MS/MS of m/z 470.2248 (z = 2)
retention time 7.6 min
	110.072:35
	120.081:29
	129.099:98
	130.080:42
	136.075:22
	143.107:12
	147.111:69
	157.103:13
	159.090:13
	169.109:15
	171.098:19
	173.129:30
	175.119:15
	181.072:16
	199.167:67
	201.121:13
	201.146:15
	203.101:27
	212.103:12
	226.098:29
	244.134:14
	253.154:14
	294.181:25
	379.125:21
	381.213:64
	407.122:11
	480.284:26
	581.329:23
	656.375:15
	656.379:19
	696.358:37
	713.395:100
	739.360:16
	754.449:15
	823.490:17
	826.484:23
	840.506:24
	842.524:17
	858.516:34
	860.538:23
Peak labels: immonium F 120.08, y(1) 147.11, y(2) 294.18, y(3) 381.21, y(4) 480.28, y(5) 581.33, y(6) 696.36
Sequences that fit:
1) ENDTVSFK: 99%
Mods: none | Monoisotopic mass: 938.4345 Da | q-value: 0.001 | Observed mass: 938.435 Da | Order not shown by the fragments: E1-N2

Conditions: The proteins had been digested by trypsin.